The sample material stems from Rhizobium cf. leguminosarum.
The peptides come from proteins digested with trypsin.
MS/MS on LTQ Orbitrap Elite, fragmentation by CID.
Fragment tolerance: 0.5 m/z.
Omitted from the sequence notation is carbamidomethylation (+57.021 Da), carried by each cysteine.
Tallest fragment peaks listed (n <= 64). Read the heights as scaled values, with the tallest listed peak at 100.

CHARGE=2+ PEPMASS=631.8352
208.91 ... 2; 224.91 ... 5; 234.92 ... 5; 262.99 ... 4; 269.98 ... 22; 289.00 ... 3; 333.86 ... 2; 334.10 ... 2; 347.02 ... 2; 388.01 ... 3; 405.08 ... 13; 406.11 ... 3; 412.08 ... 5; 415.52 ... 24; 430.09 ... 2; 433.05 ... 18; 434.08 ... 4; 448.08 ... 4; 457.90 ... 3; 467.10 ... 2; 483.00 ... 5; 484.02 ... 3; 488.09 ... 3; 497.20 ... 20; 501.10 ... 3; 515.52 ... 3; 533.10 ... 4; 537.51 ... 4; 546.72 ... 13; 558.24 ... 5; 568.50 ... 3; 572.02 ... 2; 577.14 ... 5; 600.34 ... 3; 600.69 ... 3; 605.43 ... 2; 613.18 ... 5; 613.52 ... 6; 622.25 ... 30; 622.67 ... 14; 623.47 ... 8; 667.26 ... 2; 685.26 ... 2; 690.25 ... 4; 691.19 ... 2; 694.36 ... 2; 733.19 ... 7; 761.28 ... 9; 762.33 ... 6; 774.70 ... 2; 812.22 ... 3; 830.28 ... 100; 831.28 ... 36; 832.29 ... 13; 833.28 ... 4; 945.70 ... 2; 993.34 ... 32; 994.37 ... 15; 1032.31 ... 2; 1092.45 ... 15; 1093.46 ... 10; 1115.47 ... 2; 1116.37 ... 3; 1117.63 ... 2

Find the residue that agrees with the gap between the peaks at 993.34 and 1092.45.
Delta = 99.11; match: valine (V) (residue mass 99.07).

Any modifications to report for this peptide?
Negative.

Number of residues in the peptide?
The peptide is 12 residues long.

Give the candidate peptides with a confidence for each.
AVVYPTVDDGVK, probability 98%

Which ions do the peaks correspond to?
b(3) 269.98; a(4) 405.08; y(8)^2 415.52; b(4) 433.05; b(4) isotope 434.08; y(9)^2 497.20; y(5) 533.10; y(10)^2 546.72; b(6)-H2O 613.18; p-H2O^2 622.67; y(7) 733.19; y(8)-H2O 812.22; y(8) 830.28; y(8) isotope 831.28; y(9) 993.34; y(9) isotope 994.37; y(10) 1092.45; y(10) isotope 1093.46; b(11) 1116.37

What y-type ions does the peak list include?
y5, y7, y8, y9 and y10.